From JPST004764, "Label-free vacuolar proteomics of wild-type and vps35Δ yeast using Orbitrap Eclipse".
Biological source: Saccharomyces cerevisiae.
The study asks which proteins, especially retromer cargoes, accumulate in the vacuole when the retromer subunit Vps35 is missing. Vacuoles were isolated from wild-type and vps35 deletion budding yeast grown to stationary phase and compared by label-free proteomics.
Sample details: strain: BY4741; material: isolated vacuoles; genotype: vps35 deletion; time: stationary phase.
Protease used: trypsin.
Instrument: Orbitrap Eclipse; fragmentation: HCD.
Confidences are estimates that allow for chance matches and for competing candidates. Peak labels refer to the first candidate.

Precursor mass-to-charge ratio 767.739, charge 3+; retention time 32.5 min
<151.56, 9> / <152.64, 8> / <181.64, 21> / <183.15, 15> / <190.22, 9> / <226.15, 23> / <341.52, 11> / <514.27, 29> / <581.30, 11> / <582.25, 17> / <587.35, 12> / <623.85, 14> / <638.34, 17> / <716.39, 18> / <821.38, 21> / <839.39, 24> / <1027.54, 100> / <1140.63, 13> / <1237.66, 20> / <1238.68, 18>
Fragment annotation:
mz,ion
226.15,internal-PK
514.27,y9++
581.30,b11++
582.25,b5
587.35,y5
716.39,y6
821.38,b8-H2O
839.39,b8
1027.54,y9
1140.63,y10
1237.66,y11
Sequence: TVDHEVSAPKPIPVDEPTLTR
Certainty: 90%
Molecular formula: C101H165N27O34
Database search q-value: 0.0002
Source protein: Protein AST2 (AST2, P39945)
Position in protein: 17-37
Taxon: Saccharomyces cerevisiae
Neutral mass: 2300.195 Da
Specificity: one end was not made by the enzyme
Order not fixed by the main ion series: T1-E5, V6-A8, P9-K10, P13-D15, P17-R21